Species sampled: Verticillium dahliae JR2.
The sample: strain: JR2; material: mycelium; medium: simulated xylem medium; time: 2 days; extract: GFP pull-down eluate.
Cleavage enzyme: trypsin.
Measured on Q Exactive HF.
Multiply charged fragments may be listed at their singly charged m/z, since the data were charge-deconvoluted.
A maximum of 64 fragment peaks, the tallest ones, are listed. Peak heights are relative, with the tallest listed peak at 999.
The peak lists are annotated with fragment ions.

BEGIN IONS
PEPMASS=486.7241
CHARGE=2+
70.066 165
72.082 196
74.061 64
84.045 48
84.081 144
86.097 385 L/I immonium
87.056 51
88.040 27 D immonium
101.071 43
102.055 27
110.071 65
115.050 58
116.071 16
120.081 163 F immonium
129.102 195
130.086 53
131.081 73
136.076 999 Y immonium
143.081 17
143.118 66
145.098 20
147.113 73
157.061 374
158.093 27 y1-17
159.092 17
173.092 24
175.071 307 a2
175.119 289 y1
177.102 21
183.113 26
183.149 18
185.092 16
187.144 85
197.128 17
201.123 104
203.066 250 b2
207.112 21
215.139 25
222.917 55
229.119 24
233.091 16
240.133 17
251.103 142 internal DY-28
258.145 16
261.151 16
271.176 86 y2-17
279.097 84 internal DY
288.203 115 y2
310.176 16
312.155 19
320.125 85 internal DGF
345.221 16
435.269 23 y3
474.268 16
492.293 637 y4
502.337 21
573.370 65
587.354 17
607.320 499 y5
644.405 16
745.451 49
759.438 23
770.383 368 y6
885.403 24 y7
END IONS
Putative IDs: {"SDYDGFIR": "99%"}
Mods: none
Chemical formula: C43H61N11O15
Calculated monoisotopic mass: 971.4349 Da
Error: -1.2 ppm
Intensity explained: 64%
Bond coverage: 7 of 7
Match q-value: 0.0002
From protein: Peptide hydrolase (BJF96_g6525, A0A2J8EW69)
Position in protein: 381-388
Organism: Verticillium dahliae
Precursor neutral mass: 971.434 Da
Residues the ladder does not order: none